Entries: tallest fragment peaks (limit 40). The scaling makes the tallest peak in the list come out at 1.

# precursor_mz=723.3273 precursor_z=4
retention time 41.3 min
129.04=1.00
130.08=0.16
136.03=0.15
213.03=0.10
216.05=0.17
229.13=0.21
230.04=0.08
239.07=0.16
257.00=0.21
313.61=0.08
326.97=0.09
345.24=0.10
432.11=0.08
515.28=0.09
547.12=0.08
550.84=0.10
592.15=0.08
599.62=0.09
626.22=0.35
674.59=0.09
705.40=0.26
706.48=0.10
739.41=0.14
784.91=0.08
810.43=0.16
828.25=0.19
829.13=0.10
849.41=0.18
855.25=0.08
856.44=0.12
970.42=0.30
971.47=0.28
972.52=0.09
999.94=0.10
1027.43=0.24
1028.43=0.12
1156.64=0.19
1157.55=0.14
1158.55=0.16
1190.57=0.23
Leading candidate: ESKPPDSSKDEC[Carbamidomethyl]M[Oxidation]VKWC[Carbamidomethyl]AIGHQER
Certainty: 0.90
Also possible: n/a
PTMs: carbamidomethylation on C12, oxidation on M13 and carbamidomethylation on C17
Precursor mass error: -1.5 ppm
Intensity explained: 31%
Bonds covered: 9 of 23
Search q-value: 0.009
Protein's organism: Bos taurus
Residues the ladder does not order: E1-K3, D6-S8, K9-K15, G20-H21, Q22-R24
Fragment annotation: 313.61 [y5²⁺] | 345.24 [b3] | 432.11 [y3] | 626.22 [y5] | 739.41 [y6] | 784.91 [y19³⁺] | 810.43 [y7] | 828.25 [b8] | 829.13 [b8+i] | 849.41 [y21³⁺] | 970.42 [y8] | 1156.64 [y9] | 1157.55 [y9+i]

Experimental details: Sampled organism(s): Danio rerio. The digest was prepared with trypsin. Instrument: LTQ Orbitrap, HCD. Fragment m/z values are accurate only to about 0.5.